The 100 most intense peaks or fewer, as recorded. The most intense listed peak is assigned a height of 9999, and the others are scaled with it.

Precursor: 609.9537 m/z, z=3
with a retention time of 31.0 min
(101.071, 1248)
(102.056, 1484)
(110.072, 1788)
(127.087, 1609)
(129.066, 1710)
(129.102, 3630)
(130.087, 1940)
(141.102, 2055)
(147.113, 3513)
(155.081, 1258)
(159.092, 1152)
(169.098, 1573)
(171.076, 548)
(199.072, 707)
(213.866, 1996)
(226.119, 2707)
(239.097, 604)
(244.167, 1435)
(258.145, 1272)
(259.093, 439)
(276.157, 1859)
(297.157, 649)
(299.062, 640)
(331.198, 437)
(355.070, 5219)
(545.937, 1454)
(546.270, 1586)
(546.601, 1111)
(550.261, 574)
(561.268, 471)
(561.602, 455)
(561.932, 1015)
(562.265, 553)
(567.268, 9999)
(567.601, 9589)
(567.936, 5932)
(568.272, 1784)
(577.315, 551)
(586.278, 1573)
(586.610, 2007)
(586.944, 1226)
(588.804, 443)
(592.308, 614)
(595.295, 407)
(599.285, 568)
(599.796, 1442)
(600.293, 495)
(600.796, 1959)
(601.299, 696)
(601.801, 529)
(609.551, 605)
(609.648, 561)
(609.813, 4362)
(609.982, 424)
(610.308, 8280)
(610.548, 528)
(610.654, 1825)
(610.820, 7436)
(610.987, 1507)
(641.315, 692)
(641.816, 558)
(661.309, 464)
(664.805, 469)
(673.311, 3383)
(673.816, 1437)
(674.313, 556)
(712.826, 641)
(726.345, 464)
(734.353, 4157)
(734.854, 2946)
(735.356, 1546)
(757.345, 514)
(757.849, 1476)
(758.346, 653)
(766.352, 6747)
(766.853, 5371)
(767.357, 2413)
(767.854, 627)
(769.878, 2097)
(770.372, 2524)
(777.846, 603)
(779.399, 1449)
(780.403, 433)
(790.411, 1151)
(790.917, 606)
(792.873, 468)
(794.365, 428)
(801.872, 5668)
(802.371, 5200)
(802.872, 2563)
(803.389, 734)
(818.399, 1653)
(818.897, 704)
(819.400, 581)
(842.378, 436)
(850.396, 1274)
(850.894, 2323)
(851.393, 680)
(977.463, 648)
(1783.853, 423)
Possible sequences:
- AGPAWM[Oxidation]VTRNEGHEEK (0.98)
Molecular formula: C77H118N24O26S
Precursor error: +1.3 ppm
Share of listed intensity explained: 62%
Cleavages seen: 10 of 15
Protein: Microtubule-associated protein 6 (Map6, Q7TSJ2)
Protein's organism: Mus musculus
Precursor neutral mass: 1826.839 Da
Stretches of unproven order: T8-E11, G12-E14
Annotation:
- a2, 101.071
- imm(E), 102.056
- imm(H), 110.072
- b2, 129.066
- y1-H2O, 129.102
- y1-NH3, 130.087
- y1, 147.113
- imm(W), 159.092
- b3, 226.119
- y2-H2O, 258.145
- y2, 276.157
- b4, 297.157
- y9^2+, 550.261
- y14^3+, 567.268
- y14^3+ isotope, 567.601
- y14^3+ 2nd isotope, 567.936
- y14^3+ 3rd isotope, 568.272
- y15^3+, 586.278
- y15^3+ isotope, 586.610
- y15^3+ 2nd isotope, 586.944
- y5, 599.285
- y10^2+, 599.796
- y10^2+ isotope, 600.293
- y11-CH4SO^2+, 641.315
- y11-CH4SO^2+ isotope, 641.816
- y11-NH3^2+, 664.805
- y11^2+, 673.311
- y11^2+ isotope, 673.816
- y11^2+ 2nd isotope, 674.313
- y12-CH4SO^2+, 734.353
- y12-CH4SO^2+ isotope, 734.854
- y12-CH4SO^2+ 2nd isotope, 735.356
- y12-H2O^2+, 757.345
- y12^2+, 766.352
- y12^2+ isotope, 766.853
- y12^2+ 2nd isotope, 767.357
- y12^2+ 3rd isotope, 767.854
- y13-CH4SO^2+, 769.878
- y13-H2O^2+, 792.873
- y13^2+, 801.872
- y13^2+ isotope, 802.371
- y13^2+ 2nd isotope, 802.872
- y14-CH4SO^2+, 818.399
- y14-CH4SO^2+ isotope, 818.897
- y14-CH4SO^2+ 2nd isotope, 819.400
- y14^2+, 850.396
- y14^2+ isotope, 850.894
- y14^2+ 2nd isotope, 851.393

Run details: Species of origin: Mus musculus. Experimental condition: strain: C57BL/10J; extract: SDS lysate, MED FASP LysC and trypsin digest. The digestion used trypsin. Instrument and fragmentation method: Q Exactive HF, HCD.